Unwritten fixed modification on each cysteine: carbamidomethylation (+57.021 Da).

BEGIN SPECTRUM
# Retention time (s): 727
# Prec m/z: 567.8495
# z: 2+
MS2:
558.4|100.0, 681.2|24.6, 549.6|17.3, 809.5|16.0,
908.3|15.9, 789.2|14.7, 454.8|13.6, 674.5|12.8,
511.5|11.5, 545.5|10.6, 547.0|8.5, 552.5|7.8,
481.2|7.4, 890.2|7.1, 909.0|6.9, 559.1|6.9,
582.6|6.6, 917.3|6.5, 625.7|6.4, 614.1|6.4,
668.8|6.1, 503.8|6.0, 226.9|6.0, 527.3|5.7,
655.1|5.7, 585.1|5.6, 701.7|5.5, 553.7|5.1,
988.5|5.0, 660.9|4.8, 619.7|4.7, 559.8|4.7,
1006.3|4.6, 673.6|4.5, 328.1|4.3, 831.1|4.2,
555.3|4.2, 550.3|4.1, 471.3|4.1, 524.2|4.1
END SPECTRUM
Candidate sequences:
1. IIVKGYDKAK	0.99
PTMs: none; Monoisotopic mass: 1133.6808 Da; Precursor error: +3.2 ppm; Bond coverage: 7 of 9; Neutral mass: 1133.684 Da; Order taken from the database: G5-Y6
Ion assignments:
- 681.2: y6
- 809.5: y7
- 908.3: y8
- 454.8: y8++
- 674.5: b6
- 789.2: b7
- 917.3: b8
- 988.5: b9
- 328.1: y3-H2O
- 511.5: y9++ or b5
- 558.4: prec-H2O++

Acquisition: Biological source: Trichococcus patagoniensis. Conditions of this sample: strain: DSM 18806T; material: cells; treatment: growth at 30 °C; extract: French press lysate, in-gel tryptic digest; fraction: gel slice c. The protein sample was treated with trypsin for digestion. The mass spectrometer used was LTQ Orbitrap, with CID as the fragmentation method. Expect fragment mass errors of up to 0.5 m/z.